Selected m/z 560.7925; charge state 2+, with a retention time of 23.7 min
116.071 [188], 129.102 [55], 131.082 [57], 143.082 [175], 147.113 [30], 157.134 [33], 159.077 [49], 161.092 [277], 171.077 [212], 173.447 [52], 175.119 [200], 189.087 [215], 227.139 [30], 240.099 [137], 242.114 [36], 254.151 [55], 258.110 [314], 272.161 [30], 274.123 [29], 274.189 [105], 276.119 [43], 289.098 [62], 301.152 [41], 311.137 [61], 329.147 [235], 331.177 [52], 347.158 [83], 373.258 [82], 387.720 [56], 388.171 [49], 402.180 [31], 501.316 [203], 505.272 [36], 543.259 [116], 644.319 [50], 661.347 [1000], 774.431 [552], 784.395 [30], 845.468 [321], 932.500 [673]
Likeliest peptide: STSAIC[Carbamidomethyl]QVVR
Confidence: almost certain
Error: -0.2 ppm
Share of listed intensity explained: 82%
Cleavages seen: 8 of 9
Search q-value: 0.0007
Protein match: Ribosome-binding ATPase YchF (ychF, D5RB30)
Protein positions: 96-105
Taxon: Fusobacterium nucleatum
Order not fixed by the main ion series: S1-T2
Peaks accounted for:
| m/z | ion |
|---|---|
| 131.082 | int SA-CO |
| 159.077 | int SA |
| 161.092 | a2 |
| 171.077 | b2-H2O |
| 175.119 | y1 |
| 189.087 | b2 |
| 254.151 | int SAI-H2O |
| 258.110 | b3-H2O |
| 272.161 | int SAI |
| 274.123 | int IC[Carbamidomethyl] |
| 274.189 | y2 |
| 276.119 | b3 |
| 289.098 | int C[Carbamidomethyl]Q |
| 329.147 | b4-H2O |
| 331.177 | y5^2 |
| 347.158 | b4 |
| 373.258 | y3 |
| 387.720 | y6^2 |
| 402.180 | int IC[Carbamidomethyl]Q |
| 501.316 | y4 |
| 644.319 | y5-NH3 |
| 661.347 | y5 |
| 774.431 | y6 |
| 845.468 | y7 |
| 932.500 | y8 |

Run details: The sample material stems from Fusobacterium nucleatum subsp. nucleatum ATCC 23726. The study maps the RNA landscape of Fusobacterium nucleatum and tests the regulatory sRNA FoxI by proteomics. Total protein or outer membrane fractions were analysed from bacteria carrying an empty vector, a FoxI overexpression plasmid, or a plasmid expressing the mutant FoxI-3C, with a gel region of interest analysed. Recorded for this sample: strain: ATCC 23726. The proteins underwent trypsin digestion. Fragmentation: HCD; instrument: Orbitrap Fusion.